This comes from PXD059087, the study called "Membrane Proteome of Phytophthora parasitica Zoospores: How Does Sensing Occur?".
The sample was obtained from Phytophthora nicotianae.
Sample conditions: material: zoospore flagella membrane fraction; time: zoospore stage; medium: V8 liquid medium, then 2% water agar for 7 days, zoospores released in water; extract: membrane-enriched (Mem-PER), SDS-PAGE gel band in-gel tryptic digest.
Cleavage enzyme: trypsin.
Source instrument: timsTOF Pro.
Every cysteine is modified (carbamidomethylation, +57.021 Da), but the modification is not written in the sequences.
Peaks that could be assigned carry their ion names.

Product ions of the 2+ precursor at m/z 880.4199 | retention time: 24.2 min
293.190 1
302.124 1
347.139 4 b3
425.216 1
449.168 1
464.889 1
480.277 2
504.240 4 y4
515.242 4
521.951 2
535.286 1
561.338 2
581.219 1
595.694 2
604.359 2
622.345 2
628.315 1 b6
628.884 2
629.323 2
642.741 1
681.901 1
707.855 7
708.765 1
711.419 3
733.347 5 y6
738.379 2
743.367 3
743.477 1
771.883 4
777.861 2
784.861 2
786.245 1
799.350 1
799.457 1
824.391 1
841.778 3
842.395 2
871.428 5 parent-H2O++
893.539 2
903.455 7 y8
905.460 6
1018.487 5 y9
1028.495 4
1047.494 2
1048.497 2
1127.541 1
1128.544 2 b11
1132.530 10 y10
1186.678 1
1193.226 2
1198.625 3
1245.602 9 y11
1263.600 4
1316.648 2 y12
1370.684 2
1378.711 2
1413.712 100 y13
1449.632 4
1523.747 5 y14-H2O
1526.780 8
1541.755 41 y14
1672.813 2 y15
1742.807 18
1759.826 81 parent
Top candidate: SMQPALNDGLTQDDVR (0.99)
Modified residues: none; Molecular formula: C71H118N22O28S; Mass error: +2.6 ppm; Cleavages seen: 11 of 15